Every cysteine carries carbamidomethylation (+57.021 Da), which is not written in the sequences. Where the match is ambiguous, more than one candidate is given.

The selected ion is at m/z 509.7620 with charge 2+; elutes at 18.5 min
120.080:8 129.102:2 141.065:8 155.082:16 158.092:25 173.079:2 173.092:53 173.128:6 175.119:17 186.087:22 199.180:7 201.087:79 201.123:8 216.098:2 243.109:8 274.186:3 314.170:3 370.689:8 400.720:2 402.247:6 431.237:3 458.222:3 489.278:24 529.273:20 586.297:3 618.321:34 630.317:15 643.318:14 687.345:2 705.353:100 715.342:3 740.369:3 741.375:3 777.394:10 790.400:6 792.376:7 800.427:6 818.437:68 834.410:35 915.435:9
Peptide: AELSESQVR (99%)
Formula: C41H71N13O17; Calculated monoisotopic mass: 1017.5091 Da; Matched intensity: 67%; Residues the ladder does not order: A1-E2
Assignments:
ion	m/z
y1	175.119
y2	274.186
y3	402.247
y4	489.278
y5	618.321
y6	705.353
y7	818.437
b2	201.087
b3	314.170
y1-NH3	158.092
y6-H2O	687.345
y7-H2O	800.427
y7-H2O 2+	400.720
a2	173.092
internal-LS-CO	173.128
internal-LS	201.123
internal-SQ	216.098
Further peaks fit a co-eluting peptide: NAGFTPQER, 2+, precursor 510.25. Ions: b2 186.087, b3 243.109, y4 529.273, y5 630.317, y6 777.394, y7 834.410

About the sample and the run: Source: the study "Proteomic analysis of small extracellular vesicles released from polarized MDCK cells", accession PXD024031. Material from Canis lupus familiaris was analysed. Experimental condition: strain: MDCK; material: small extracellular vesicles (100,000 g pellet) from conditioned medium; medium: culture medium without fetal bovine serum. Protease used: trypsin. The instrument was Q Exactive.